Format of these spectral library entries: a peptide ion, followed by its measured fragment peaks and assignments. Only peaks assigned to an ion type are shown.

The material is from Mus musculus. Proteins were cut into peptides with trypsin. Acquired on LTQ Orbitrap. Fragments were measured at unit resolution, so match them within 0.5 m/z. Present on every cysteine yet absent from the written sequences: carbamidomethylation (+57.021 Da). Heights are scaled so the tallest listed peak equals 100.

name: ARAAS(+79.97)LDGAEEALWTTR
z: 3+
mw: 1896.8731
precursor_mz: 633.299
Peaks
563.24, 100 y4;
668.17, 63 b13++;
619.53, 54 b13-H3PO4++;
811.75, 48 b15++;
761.18, 45 b14++;
611.70, 45 b12++;
377.27, 32 y3;
712.51, 27 b14-H3PO4++;
676.45, 18 y5;
276.16, 17 y2;
763.07, 17 b15-H3PO4++;
576.30, 15 b11++;
862.17, 14 b16++;
747.57, 13 y6;
545.36, 13 y4-H2O;
853.32, 10 b16-H2O++;
527.55, 9 b11-H3PO4++;
876.36, 9 y7;
564.30, 8 y4 iso1;
893.39, 6 b9;
462.98, 4 b10-H3PO4++;
1222.44, 4 b12;
511.64, 3 b10++;
398.43, 3 b9-H3PO4++;
658.39, 3 y5-H2O;
765.33, 3 b7;
729.51, 3 y6-H2O;
677.50, 3 y5 iso1;
1335.54, 3 b13;
378.38, 2 y3 iso1;
338.81, 2 y5++
END
ID confidence: 0.99

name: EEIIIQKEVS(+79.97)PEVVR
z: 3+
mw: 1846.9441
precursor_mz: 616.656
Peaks
682.54, 100 y11++;
561.90, 30 y9++;
739.06, 29 y12++ or b13-H3PO4++;
584.00, 25 prec-H3PO4+++;
599.27, 19 y5;
766.32, 17 y6;
625.99, 15 y10++;
795.35, 14 y13++;
383.85, 12 y6++;
300.28, 9 y5++;
577.19, 9 y10-H3PO4++;
433.26, 4 y7++;
541.86, 3 b9++;
865.29, 3 y7
END
ID confidence: 0.99